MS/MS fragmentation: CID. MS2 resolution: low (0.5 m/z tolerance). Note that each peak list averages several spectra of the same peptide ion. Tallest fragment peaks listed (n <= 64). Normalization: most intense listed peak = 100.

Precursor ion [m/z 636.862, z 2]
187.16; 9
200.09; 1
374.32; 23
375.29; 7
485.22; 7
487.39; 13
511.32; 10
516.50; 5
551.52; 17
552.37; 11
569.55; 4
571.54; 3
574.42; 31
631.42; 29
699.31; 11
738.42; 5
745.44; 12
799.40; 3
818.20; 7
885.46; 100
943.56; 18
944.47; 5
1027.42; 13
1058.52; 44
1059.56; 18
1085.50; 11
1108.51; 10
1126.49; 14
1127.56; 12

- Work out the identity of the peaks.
  - a2, 187.16
- y3, 374.32
- y3 iso1, 375.29
- y4, 487.39
- b5-18, 511.32
- y5, 574.42
- y6, 631.42
- b7, 699.31
- y9, 943.56
- y9 iso1, 944.47
- b10, 1027.42
- y10, 1058.52
- y10 iso1, 1059.56
- b11-18, 1108.51
- b11, 1126.49
- b11 iso1, 1127.56

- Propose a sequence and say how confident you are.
  TLDAQLGSLQVK
Probability: 0.99
Not ruled out: -

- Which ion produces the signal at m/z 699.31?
  The peak at m/z 699.31 is the ion b7, which here means the first 7 residues (TLDAQLG), charge 1+.

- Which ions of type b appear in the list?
  b7, b10 and b11.